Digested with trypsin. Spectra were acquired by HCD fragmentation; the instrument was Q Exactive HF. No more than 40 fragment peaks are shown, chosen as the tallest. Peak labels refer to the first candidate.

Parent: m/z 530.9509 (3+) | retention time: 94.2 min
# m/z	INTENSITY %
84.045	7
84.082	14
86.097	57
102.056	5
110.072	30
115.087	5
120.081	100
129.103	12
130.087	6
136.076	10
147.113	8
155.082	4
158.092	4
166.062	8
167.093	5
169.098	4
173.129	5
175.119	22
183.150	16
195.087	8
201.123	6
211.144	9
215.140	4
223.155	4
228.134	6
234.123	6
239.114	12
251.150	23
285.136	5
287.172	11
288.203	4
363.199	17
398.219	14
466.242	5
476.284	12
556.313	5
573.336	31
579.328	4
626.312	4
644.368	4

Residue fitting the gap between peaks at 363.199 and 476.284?
The spacing comes out at 113.085. That corresponds to leucine or isoleucine (L/I), residue mass 113.084.

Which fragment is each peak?
y1+ = 175.119; y3+ = 363.199; y4+ = 476.284; y5+ = 573.336; y5++ = 287.172; y6+ = 644.368; b2+ = 251.150; b3+ = 398.219; y1-NH3+ = 158.092; y5-NH3+ = 556.313; a2+ = 223.155; int. PG = 155.082; int. AP = 169.098; int. PL-CO = 183.150; int. PL = 211.144; int. LT = 215.140; int. HF = 285.136; imm. L/I = 86.097; imm. H = 110.072; imm. F = 120.081

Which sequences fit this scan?
LHFFTPGFAPLTSR (0.99)

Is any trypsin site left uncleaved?
Missed cleavages: none.

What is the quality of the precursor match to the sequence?
Computed m/z 530.9524, giving -2.9 ppm error.